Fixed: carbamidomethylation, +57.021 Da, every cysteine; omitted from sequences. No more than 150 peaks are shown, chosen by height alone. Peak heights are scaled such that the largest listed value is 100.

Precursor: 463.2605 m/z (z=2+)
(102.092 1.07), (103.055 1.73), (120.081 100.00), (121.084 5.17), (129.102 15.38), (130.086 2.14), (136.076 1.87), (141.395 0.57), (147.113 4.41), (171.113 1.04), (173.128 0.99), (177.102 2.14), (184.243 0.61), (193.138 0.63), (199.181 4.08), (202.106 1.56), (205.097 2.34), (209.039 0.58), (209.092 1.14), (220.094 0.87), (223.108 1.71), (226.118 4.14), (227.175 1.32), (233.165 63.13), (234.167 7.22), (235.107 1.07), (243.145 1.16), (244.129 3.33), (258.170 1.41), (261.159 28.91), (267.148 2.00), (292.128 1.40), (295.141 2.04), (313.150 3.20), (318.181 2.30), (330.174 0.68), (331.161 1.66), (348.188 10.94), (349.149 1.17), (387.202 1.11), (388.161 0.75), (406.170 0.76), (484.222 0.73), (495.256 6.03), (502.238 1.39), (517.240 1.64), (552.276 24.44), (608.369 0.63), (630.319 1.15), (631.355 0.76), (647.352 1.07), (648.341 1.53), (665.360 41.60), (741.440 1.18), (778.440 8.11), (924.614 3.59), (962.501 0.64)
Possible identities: {"FLLGFSNK": "99%"}
Chemical formula: C45H68N10O11
Error: -0.5 ppm
Matched intensity: 90%
Backbone bonds with an ion: 7 of 7
Protein match: Translocon-associated protein subunit alpha isoform X1 (ssr1, A0AC58IPQ8)
Protein's organism: Danio rerio
Residues whose order the peaks leave open: none
Marked peaks: 120.081 = imm(F), 121.084 = imm(F) isotope, 129.102 = y1-H2O, 130.086 = y1-NH3, 147.113 = y1, 171.113 = internal-LG, 177.102 = internal-GF-CO, 199.181 = internal-LL-CO, 205.097 = internal-GF, 227.175 = internal-LL, 233.165 = a2, 234.167 = a2 isotope, 235.107 = internal-FS, 243.145 = b2-H2O, 244.129 = y2-NH3, 261.159 = b2, 292.128 = internal-GFS, 318.181 = internal-LGF, 330.174 = y3-H2O, 331.161 = y3-NH3, 348.188 = y3, 349.149 = internal-FSN, 406.170 = internal-GFSN, 495.256 = y4, 552.276 = y5, 647.352 = b6-H2O, 648.341 = y6-NH3, 665.360 = b6, 778.440 = y7

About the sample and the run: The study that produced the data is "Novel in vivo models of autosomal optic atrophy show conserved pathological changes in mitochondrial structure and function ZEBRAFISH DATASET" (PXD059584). Taxon: Danio rerio. The digest was prepared with trypsin. The measurements were made on Q Exactive. These are deconvoluted peaks, so an ion of higher charge, the precursor included, can appear at its 1+ m/z.